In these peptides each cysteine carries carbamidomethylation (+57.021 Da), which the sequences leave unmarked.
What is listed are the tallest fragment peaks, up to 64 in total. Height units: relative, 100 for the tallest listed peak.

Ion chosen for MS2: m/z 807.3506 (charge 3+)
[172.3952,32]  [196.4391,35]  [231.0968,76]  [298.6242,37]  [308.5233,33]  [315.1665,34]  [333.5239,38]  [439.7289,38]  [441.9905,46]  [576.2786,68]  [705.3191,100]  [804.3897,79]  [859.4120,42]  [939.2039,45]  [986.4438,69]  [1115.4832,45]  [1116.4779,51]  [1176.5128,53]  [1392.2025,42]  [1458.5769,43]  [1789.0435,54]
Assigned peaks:
- y5, 576.2786
- y6 +E, 705.3191
- y7 +V, 804.3897
- y11, 1176.5128
- b8, 986.4438
- b9 +E, 1115.4832
- b9 isotope, 1116.4779
Match: ERLEEEAEEEGGEEVEGGWEK 0.90
Mods: none | Monoisotopic mass: 2419.0299 Da | Mass error: +0.0 ppm | Taxon: Sparus aurata

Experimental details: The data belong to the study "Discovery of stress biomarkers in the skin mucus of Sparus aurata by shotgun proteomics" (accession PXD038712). The sample originates from Sparus aurata. Sample conditions: material: skin mucus; treatment: hypoxia. Proteolysis was carried out with trypsin. Note that the instrument was Q Exactive.